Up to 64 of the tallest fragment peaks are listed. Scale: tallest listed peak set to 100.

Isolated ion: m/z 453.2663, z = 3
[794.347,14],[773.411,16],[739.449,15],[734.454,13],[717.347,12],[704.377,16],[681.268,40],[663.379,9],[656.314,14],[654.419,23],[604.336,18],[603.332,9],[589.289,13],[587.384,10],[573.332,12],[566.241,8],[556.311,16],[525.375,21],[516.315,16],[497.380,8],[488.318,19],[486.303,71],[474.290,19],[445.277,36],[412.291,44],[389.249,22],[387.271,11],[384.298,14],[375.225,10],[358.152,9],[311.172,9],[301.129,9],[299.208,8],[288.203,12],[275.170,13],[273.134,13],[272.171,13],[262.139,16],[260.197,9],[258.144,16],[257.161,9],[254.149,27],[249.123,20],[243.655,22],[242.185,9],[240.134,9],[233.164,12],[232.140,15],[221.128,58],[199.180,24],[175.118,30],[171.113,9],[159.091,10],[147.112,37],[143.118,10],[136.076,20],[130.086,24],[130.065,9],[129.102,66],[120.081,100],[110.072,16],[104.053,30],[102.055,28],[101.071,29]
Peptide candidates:
1. KGLIIEMQGIQK (0.99)
PTMs: none; Molecular formula: C60H108N16O17S; Calculated monoisotopic mass: 1356.7799 Da; Error: -2.1 ppm; Intensity explained: 35%; Bond coverage: 8 of 11; Stretches of unproven order: K1-L3, G9-I10
Marked peaks: 101.071 (imm. Q), 102.055 (imm. E), 104.053 (imm. M), 129.102 (y1-H2O), 130.086 (y1-NH3), 147.112 (y1), 257.161 (y2-H2O), 258.144 (y2-NH3), 275.170 (y2), 299.208 (b3), 384.298 (a4), 412.291 (b4), 445.277 (y4), 497.380 (a5), 525.375 (b5), 556.311 (y5-NH3), 573.332 (y5), 654.419 (b6), 704.377 (y6)
Probable co-eluting peptide: ATFVTLVR, 2+, precursor 453.77. Ions: 175.118 (y1), 387.271 (y3), 488.318 (y4), 587.384 (y5), 734.454 (y6)

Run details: The sample was taken from Saccharomyces cerevisiae. Experimental condition: material: whole cell lysate, affinity pulldown eluate; medium: YPD; time: mid-exponential phase. Proteolysis: trypsin. Instrument: Q Exactive.